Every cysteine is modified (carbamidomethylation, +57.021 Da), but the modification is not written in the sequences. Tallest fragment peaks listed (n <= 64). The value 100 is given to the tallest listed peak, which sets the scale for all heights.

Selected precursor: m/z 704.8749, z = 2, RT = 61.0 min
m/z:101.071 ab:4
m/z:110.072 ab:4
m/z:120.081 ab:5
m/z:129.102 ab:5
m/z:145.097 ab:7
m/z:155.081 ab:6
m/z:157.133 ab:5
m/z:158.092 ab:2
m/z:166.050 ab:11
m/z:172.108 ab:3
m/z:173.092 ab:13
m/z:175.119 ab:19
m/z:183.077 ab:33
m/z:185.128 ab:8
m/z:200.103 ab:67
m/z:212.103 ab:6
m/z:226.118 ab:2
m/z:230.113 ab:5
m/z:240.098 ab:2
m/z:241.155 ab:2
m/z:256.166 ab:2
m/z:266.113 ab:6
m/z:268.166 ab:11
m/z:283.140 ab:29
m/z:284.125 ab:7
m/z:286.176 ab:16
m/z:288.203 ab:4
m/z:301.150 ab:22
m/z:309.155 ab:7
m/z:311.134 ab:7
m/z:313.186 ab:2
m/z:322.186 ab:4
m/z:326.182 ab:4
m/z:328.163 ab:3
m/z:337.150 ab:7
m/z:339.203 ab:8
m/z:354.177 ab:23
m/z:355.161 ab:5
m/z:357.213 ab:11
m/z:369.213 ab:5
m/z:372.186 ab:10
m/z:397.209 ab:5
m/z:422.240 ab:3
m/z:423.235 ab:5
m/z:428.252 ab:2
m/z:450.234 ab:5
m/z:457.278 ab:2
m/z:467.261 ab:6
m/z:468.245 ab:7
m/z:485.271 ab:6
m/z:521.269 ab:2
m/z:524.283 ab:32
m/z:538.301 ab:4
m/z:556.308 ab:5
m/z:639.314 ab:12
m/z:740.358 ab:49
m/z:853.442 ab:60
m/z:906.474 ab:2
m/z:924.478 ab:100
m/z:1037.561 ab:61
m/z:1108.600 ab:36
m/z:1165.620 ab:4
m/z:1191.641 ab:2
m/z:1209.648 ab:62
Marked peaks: y1 175.119, y2 322.186, y3 423.235, y4 524.283, y5 639.314, y6 740.358, y7 853.442, y8 924.478, y9 1037.561, y10 1108.600, y11 1209.648, b2 200.103, b3 301.150, b4 372.186, b5 485.271, b6 556.308, y1-NH3 158.092, y8-H2O 906.474, y11-H2O 1191.641, b2-NH3 183.077, b3-H2O 283.140, b3-NH3 284.125, b4-H2O 354.177, b4-NH3 355.161, b5-H2O 467.261, b5-NH3 468.245, b6-H2O 538.301, a2 172.108, a5 457.278, int. TA-CO 145.097, int. TA-H2O 155.081, int. AL-CO 157.133, int. TA 173.092, int. AL 185.128, int. QT-H2O 212.103, int. QT 230.113, int. ALA 256.166, int. TAL-H2O 268.166, int. TAL 286.176, int. TALA 357.213, imm. Q 101.071, imm. F 120.081
Sequences that fit:
1. AQTALAITDTTFR - confident, 99%
Mods: none
Elemental formula: C61H101N17O21
Monoisotopic mass: 1407.7358 Da
Mass error: -0.4 ppm
Intensity explained: 88%
Cleavages seen: 11 of 12

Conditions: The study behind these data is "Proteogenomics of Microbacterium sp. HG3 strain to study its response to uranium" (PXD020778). Sample from Microbacterium sp. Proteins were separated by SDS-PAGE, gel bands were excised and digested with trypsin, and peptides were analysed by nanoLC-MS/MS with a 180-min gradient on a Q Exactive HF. The sample: strain: HG3. Protease: trypsin. These spectra were measured on Q Exactive HF.